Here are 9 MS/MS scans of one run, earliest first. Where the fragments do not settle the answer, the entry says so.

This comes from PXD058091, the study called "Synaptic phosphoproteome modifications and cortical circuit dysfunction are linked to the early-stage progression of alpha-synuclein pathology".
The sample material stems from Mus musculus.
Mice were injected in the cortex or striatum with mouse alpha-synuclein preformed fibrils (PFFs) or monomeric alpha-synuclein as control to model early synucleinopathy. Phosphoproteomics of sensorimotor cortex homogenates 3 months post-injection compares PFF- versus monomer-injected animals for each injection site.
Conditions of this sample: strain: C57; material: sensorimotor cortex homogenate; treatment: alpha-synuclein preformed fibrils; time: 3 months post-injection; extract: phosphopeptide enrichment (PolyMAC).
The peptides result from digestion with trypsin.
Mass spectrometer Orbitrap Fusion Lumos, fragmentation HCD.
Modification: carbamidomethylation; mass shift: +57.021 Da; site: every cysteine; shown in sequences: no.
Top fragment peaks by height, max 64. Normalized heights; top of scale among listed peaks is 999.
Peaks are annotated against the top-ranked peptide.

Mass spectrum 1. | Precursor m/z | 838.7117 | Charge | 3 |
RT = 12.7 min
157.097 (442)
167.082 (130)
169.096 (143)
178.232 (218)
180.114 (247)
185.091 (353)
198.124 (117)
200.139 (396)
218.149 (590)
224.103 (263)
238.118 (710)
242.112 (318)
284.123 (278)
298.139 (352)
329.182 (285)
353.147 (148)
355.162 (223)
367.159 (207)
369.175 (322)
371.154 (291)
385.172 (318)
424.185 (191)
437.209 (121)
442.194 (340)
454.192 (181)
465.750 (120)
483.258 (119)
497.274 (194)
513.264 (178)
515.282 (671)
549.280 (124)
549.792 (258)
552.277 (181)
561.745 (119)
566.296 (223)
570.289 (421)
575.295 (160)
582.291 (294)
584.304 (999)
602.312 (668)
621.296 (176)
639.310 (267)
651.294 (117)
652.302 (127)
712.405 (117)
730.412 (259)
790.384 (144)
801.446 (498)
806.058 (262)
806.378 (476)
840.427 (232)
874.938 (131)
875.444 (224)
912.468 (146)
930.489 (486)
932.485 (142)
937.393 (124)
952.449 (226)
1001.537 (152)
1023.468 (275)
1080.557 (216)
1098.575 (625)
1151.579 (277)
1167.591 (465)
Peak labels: 218.149 y2 +AK | 169.096 b2 +AP | 298.139 b3 +E | 355.162 b4 +G | 483.258 b5 +K | 200.139 y2-H2O | 329.182 y3-H2O | 652.302 b6-NH3
Interpretation: APEGKWSCPHCEKEGVQ[Deamidated]WEAK
Match probability: 25%
Also possible: APEGKWSCPHCEKEGVQWEAK at M+1 (25%)

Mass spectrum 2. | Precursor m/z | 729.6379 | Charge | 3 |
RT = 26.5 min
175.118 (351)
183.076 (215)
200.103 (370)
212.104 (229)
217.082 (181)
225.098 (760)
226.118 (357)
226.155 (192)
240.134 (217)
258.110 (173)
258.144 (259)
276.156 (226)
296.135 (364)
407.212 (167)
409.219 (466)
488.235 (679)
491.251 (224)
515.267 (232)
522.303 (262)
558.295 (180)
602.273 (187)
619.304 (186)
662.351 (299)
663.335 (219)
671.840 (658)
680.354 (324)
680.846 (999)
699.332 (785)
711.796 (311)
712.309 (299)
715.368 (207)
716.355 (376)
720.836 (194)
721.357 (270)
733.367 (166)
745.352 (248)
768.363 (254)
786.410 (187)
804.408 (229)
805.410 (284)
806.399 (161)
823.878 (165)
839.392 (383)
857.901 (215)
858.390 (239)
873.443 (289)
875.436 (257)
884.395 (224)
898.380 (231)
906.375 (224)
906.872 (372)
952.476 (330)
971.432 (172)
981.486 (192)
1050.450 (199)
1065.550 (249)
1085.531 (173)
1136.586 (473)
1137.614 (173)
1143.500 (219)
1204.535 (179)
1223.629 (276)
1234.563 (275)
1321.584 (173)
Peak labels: 491.251 y4 | 619.304 y5 +Q | 716.355 y6 +P | 407.212 y7^2 +P | 200.103 b2 +AQ | 602.273 y5-NH3 | 699.332 y6-NH3 | 981.486 y9-H3PO4 | 183.076 b2-NH3 | 971.432 b18-H3PO4^2
Interpretation: AQENYEGGEEVS[Phospho]PPQTKDQ at M+1
Match probability: 85%
Modifications: phosphorylation on S12 | Calculated monoisotopic mass: 2184.8849 Da | Order taken from the database: A1-Q2, E3-S12, T16-Q19

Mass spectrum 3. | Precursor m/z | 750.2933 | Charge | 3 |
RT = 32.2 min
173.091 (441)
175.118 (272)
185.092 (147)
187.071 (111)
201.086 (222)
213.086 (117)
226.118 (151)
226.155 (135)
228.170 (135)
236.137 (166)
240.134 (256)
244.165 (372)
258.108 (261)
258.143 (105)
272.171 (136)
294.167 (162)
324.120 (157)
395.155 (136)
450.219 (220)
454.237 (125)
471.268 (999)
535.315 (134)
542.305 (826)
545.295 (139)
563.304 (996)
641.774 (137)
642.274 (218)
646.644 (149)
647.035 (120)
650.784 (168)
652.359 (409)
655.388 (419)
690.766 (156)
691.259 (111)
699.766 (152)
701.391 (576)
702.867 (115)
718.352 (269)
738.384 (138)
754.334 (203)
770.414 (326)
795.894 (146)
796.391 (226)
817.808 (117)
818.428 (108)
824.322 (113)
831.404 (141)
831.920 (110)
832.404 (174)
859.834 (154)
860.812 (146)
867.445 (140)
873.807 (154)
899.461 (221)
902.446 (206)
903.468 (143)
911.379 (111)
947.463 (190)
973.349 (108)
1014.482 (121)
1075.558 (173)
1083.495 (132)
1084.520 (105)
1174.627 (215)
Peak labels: 175.118 y1 +R | 471.268 y4 +PAQ | 236.137 y4^2 | 542.305 y5 +A | 655.388 y6 +I | 770.414 y7 +D | 899.461 y8 +E | 1014.482 y9 +D | 294.167 b2 +RH | 454.237 y4-NH3 | 1083.495 y10-H3PO4 | 450.219 b4-H3PO4 | 563.304 b5-H3PO4 | 240.134 internal-APA
Interpretation: RHSS[Phospho]LPT[Phospho]ES[Phospho]DEDIAPAQR
Match probability: 55%
Also possible: RHS[Phospho]SLPT[Phospho]ES[Phospho]DEDIAPAQR (40%)

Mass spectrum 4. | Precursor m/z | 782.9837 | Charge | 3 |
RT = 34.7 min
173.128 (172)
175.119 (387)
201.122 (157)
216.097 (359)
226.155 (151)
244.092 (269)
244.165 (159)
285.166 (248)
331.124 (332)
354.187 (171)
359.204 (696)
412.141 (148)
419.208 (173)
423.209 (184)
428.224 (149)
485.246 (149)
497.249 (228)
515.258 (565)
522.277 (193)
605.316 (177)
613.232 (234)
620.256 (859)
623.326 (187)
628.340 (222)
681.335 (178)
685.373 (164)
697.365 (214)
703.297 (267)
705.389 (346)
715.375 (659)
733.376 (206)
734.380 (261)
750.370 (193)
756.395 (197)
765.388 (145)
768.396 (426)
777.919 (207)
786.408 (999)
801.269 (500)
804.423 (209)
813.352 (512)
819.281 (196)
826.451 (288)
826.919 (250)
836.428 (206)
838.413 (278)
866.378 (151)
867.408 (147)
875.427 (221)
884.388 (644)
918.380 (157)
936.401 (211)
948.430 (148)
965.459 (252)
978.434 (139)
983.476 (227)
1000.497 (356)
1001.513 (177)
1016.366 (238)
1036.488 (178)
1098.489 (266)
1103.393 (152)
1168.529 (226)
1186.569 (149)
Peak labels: 175.119 y1 +R | 359.204 y3 +PS | 613.232 y5 +SS[Phospho] | 813.352 y7 +SL | 884.388 y8 +A | 1098.489 y10 +DV | 285.166 b2 +RQ | 819.281 b6 | 428.224 y4-H3PO4 | 515.258 y5-H3PO4 | 628.340 y6-H3PO4 | 715.375 y7-H3PO4 | 786.408 y8-H3PO4 | 866.378 y8-H2O | 965.459 y9-H2O | 1000.497 y10-H3PO4 | 354.187 b3-H3PO4 | 620.256 b5-H3PO4 | 801.269 b6-H2O | 936.401 b8-H3PO4 | 1016.366 b8-H2O | 1103.393 b9-H2O | 173.128 internal-VT-CO | 201.122 internal-VT | 216.097 internal-SQ | 244.092 internal-QD | 331.124 internal-SQD
Interpretation: RQS[Phospho]S[Phospho]VTSQSQDVASLSS[Phospho]PSR
Match probability: 95%
Modifications: phosphorylation on S3, phosphorylation on S4 and phosphorylation on S17 | Calculated monoisotopic mass: 2345.9291 Da | Mass error: +0.1 ppm | Order taken from the database: R1-Q2, S3-T6, S7-Q10, D11-V12, S14-L15, S16-S17, P18-S19

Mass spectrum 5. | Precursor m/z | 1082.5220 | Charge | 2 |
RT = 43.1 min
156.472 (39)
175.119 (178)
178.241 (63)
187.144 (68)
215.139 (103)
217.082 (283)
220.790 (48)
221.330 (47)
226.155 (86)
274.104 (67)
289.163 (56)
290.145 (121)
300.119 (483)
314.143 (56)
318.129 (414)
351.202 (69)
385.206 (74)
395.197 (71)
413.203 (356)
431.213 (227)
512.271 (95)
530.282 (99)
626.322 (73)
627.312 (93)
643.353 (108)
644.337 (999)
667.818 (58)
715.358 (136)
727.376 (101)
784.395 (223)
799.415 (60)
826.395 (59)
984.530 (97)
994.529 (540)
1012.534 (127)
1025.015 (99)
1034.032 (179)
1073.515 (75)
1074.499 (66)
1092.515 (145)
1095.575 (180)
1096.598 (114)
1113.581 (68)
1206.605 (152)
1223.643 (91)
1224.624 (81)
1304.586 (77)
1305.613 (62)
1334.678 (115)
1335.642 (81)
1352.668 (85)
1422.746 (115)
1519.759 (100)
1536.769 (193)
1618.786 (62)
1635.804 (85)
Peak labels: 175.119 y1 +R | 290.145 y2 +N[Deamidated] | 1012.534 y9 | 217.082 b2 +SE | 318.129 b3 +T | 431.213 b4 +L | 530.282 b5 +V | 715.358 b7 +NA | 627.312 y5-NH3 | 727.376 y6-H2O | 784.395 y7-H2O | 994.529 y9-H2O | 1095.575 y10-H3PO4 | 1223.643 y11-H3PO4 | 1304.586 y11-NH3 | 1536.769 y14-H3PO4 | 300.119 b3-H2O | 413.203 b4-H2O | 512.271 b5-H2O | 826.395 b8-NH3 | 1519.759 b15-H3PO4 | 1073.515 precursor-H2O^2 | 187.144 internal-TL-CO | 215.139 internal-TL | 226.155 internal-PK | 314.143 internal-NAQ
Interpretation: SETLVNAQQT[Phospho]PLGTPKEN[Deamidated]R
Match probability: 90%
Modifications: phosphorylation on T10 and deamidation on N18 | Calculated monoisotopic mass: 2163.0209 Da | Mass error: +4.0 ppm | Order taken from the database: S1-E2, N6-A7, Q8-T10, P11-E17

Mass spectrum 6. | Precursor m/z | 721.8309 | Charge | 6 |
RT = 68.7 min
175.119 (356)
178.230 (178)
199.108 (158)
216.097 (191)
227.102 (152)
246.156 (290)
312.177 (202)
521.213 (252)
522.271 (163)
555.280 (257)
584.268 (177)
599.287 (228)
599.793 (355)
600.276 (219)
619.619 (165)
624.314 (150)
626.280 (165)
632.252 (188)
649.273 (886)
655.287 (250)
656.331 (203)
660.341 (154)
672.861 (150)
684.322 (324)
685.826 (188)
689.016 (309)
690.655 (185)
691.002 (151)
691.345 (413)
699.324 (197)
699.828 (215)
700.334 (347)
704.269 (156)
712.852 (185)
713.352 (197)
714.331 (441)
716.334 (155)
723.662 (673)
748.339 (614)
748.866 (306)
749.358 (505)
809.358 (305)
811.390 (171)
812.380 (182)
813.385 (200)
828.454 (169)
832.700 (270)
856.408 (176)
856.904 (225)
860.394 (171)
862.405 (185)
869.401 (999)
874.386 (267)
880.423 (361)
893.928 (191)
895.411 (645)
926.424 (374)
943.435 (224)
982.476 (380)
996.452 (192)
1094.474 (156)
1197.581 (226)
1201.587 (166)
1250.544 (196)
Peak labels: 175.119 y1 +R | 312.177 y2 +H | 555.280 y4 +GW | 684.322 y5 +E | 812.380 y6 +Q | 869.401 y7 +G | 982.476 y8 +L | 1197.581 y10 +SQ | 599.287 y10^2 | 691.345 y12^2 +AL | 748.866 y13^2 +D | 856.408 y15^2 +SQ | 655.287 b11^2 | 874.386 b15^2 | 893.928 b16-H3PO4^2 | 599.793 y10^2 13C | 813.385 y6 13C | 856.904 y15^2 13C
Interpretation: ARS[Phospho]ASQDRLEDVTTHHPWPCSTSQDALSQLGQEGWHR at M+2
Match probability: 25%
Also possible: ARSAS[Phospho]QDRLEDVTTHHPWPCSTSQDALSQLGQEGWHR at M+2 (25%); ARSASQDRLEDVT[Phospho]THHPWPCSTSQDALSQLGQEGWHR at M+2 (20%); ARSASQDRLEDVTT[Phospho]HHPWPCSTSQDALSQLGQEGWHR at M+2 (15%)

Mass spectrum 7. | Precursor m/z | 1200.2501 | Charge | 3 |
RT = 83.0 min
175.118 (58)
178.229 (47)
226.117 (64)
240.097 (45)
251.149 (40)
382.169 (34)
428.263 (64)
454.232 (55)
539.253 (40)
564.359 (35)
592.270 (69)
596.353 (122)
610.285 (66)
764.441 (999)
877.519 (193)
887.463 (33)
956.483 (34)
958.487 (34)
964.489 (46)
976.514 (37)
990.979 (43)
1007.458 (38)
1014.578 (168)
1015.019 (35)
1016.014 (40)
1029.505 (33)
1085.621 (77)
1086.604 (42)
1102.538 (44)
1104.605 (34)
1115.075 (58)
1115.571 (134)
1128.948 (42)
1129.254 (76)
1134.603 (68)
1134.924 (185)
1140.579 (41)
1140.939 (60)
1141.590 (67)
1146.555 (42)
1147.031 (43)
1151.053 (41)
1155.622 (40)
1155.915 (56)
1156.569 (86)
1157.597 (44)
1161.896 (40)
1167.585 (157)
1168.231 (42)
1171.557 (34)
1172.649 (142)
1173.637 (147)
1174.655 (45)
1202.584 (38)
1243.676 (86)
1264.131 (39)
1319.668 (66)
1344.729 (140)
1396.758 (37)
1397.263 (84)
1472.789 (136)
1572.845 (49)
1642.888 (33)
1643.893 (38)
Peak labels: 175.118 y1 +R | 428.263 y4 +PVG | 596.353 y6 +PA | 764.441 y8 +PA | 877.519 y9 +L | 1014.578 y10 +H | 1085.621 y11 +A | 1172.649 y12 +S | 1243.676 y13 +A | 1344.729 y14 +T | 1472.789 y15 +Q | 1642.888 y17 +AV | 1016.014 y20^2 +MEQ | 1115.075 y22^2 +PT | 1202.584 b10 | 1155.622 y12-NH3 | 1396.758 y27-H3PO4^2 | 382.169 b4-H3PO4 | 610.285 b6-H3PO4 | 976.514 b9-H3PO4 | 1104.605 b10-H3PO4 | 226.117 internal-PQ | 251.149 internal-HL | 1115.571 y22^2 13C | 1397.263 y27-H3PO4^2 13C | 1643.893 y17 13C
Interpretation: SS[Phospho]PQLDPLRKS[Phospho]PTMEQAVQTASAHLPAPAPVGR at M+1
Match probability: 50%
Also possible: S[Phospho]SPQLDPLRKS[Phospho]PTMEQAVQTASAHLPAPAPVGR at M+1 (45%)

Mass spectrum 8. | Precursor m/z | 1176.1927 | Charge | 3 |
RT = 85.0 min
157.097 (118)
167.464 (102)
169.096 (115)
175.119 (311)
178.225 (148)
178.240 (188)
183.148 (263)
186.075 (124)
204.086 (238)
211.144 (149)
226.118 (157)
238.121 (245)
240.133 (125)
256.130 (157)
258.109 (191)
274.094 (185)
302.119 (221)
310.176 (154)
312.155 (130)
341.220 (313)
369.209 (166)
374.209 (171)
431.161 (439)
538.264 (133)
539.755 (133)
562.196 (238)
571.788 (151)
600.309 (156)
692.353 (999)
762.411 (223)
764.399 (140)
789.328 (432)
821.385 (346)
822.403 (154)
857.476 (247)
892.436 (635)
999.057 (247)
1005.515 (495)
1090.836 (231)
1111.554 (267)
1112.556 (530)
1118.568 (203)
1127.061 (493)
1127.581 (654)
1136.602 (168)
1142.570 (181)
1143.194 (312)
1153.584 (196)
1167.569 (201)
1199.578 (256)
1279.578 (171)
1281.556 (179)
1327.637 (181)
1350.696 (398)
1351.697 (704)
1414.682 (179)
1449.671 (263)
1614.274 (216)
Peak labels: 175.119 y1 +R | 692.353 y5 | 821.385 y6 +E | 892.436 y7 +A | 1005.515 y8 +L | 1142.570 y9 +H | 571.788 y9^2 | 1199.578 y10 +G | 600.309 y10^2 | 1327.637 y11 +Q | 1414.682 y12 +S | 764.399 y13^2 +L | 256.130 b3 +ASP | 369.209 b4 +L | 238.121 b3-H2O | 341.220 a4 | 1143.194 precursor-H3PO4^3 | 374.209 internal-PLY
Interpretation: ASPLYAT[Phospho]YKADSFSEGDDLSQGHLAEPCFLR at M+1
Match probability: 30%
Also possible: ASPLYATYKADS[Phospho]FSEGDDLSQGHLAEPCFLR at M+1 (30%); ASPLYATYKADSFS[Phospho]EGDDLSQGHLAEPCFLR at M+1 (20%)

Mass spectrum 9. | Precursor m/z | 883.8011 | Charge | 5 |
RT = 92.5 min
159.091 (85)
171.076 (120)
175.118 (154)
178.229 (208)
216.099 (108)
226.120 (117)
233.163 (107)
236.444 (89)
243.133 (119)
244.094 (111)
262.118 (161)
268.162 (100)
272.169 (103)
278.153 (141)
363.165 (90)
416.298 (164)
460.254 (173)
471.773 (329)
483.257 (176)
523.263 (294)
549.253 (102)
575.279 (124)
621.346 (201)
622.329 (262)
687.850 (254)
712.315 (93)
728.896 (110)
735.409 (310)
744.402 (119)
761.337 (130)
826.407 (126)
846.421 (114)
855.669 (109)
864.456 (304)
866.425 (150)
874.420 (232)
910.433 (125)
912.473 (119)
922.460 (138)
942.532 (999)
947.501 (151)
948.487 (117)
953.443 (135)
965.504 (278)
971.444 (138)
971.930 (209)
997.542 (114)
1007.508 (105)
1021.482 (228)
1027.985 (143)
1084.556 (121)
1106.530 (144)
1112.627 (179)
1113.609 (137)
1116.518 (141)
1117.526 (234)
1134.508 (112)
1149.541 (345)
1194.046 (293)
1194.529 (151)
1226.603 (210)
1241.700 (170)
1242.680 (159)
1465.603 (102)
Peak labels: 175.118 y1 +R | 416.298 y3 +KL | 942.532 y8 | 471.773 y8^2 | 1112.627 y10 +GI | 1241.700 y11 +E | 621.346 y11^2 | 922.460 y16^2 | 523.263 b5 | 622.329 b6 +V | 735.409 b7 +L | 864.456 b8 +E | 965.504 b9 +T | 483.257 b9^2 | 1226.603 b11 +FN | 947.501 b9-H2O | 948.487 b9-NH3 | 363.165 internal-TFN
Interpretation: RPPGDVLETFNFLENADDS[Phospho]DEEENDMIEGIPEGKDKLR at M+1
Match probability: 80%
Also possible: RPPGDVLETFNFLEN[Deamidated]ADDS[Phospho]DEEENDMIEGIPEGKDKLR (5%)